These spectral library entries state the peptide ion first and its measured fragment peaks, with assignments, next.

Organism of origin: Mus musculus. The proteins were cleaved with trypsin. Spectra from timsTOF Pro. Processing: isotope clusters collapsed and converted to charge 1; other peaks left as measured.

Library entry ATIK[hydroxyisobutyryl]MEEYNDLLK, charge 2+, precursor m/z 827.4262
• 311.203 — 1.1;
• 326.170 — 1.1;
• 356.192 — 1.3;
• 366.142 — 1.1;
• 384.150 — 1.1;
• 390.125 — 1.1;
• 402.178 — 1.3;
• 435.222 — 2.1;
• 457.269 — 1.3;
• 497.236 — 1.7;
• 500.307 — 6.5 <b4>;
• 501.251 — 2.3;
• 552.315 — 1.2;
• 568.313 — 1.1;
• 597.793 — 1.5;
• 602.354 — 2.6 <y5>;
• 631.345 — 2.1 <b5>;
• 644.269 — 1.1;
• 683.411 — 2.0;
• 684.843 — 4.2 <y10^2+>;
• 685.333 — 2.6;
• 695.385 — 1.3;
• 704.339 — 1.2;
• 712.421 — 1.3;
• 735.930 — 1.1;
• 743.392 — 1.6;
• 754.857 — 1.5;
• 760.393 — 2.4 <b6>;
• 765.409 — 3.0 <y6>;
• 794.076 — 1.3;
• 817.465 — 3.0;
• 819.430 — 2.9;
• 852.060 — 2.4;
• 889.432 — 1.9 <b7>;
• 894.453 — 1.1 <y7>;
• 895.461 — 3.3;
• 908.910 — 1.6;
• 911.528 — 1.2;
• 963.921 — 1.2;
• 1005.492 — 1.4 <y8-H2O>;
• 1017.509 — 1.3;
• 1023.502 — 6.6 <y8>;
• 1031.553 — 1.3;
• 1088.583 — 2.4;
• 1112.582 — 2.0;
• 1114.611 — 1.1;
• 1135.544 — 1.3;
• 1136.533 — 2.3 <y9-H2O>;
• 1154.540 — 6.2 <y9>;
• 1156.541 — 1.6;
• 1166.556 — 1.3 <b9>;
• 1225.679 — 1.1;
• 1254.668 — 1.3;
• 1306.666 — 1.1;
• 1368.677 — 3.9 <y10>;
• 1439.747 — 2.5;
• 1450.706 — 1.9;
• 1481.735 — 1.2;
• 1481.754 — 19.3 <y11>;
• 1582.800 — 3.1 <y12>;
• 1635.828 — 7.7;
• 1638.829 — 2.4;
• 1653.832 — 100.0 <precursor>;
• 1863.852 — 3.1
Estimated probability: 90%

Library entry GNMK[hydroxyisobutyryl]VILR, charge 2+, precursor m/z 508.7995
• 222.091 — 4.4;
• 236.110 — 9.7;
• 260.085 — 2.1;
• 290.662 — 7.0;
• 321.682 — 3.0;
• 379.217 — 5.4;
• 384.712 — 5.5;
• 401.286 — 21.0 <y3>;
• 402.257 — 6.9;
• 407.264 — 7.8;
• 423.272 — 8.2 <y6^2+>;
• 423.772 — 14.3;
• 435.234 — 10.7;
• 465.264 — 7.1;
• 480.285 — 6.8 <y7^2+>;
• 491.279 — 22.9;
• 500.212 — 15.3 <b4-NH3>;
• 500.356 — 52.2 <y4>;
• 501.293 — 7.0;
• 525.219 — 7.2;
• 571.291 — 8.9;
• 571.363 — 7.6;
• 578.344 — 4.5;
• 594.264 — 5.8;
• 598.302 — 8.7 <b5-H2O>;
• 600.284 — 4.5;
• 610.286 — 12.8;
• 616.313 — 11.4 <b5>;
• 630.329 — 4.3;
• 632.342 — 4.5;
• 647.384 — 4.3;
• 653.861 — 6.8;
• 673.824 — 7.5;
• 682.411 — 4.0;
• 684.377 — 3.5;
• 696.483 — 4.2;
• 707.393 — 7.8;
• 709.424 — 3.6;
• 714.489 — 34.2 <y5>;
• 729.397 — 12.7 <b6>;
• 743.404 — 3.7;
• 759.453 — 4.4;
• 768.412 — 14.6;
• 772.489 — 3.5;
• 775.426 — 3.8;
• 787.451 — 12.5;
• 790.315 — 3.7;
• 801.419 — 6.8;
• 818.472 — 5.9;
• 842.476 — 6.5 <b7>;
• 845.536 — 6.3 <y6>;
• 846.522 — 31.5;
• 860.505 — 3.1;
• 870.463 — 4.4;
• 878.384 — 6.2;
• 888.030 — 1.9;
• 890.102 — 1.1;
• 911.446 — 5.7;
• 949.538 — 3.3;
• 998.581 — 41.5;
• 1003.347 — 2.4;
• 1015.435 — 56.5;
• 1016.601 — 100.0;
• 1017.503 — 12.0
Estimated probability: 90%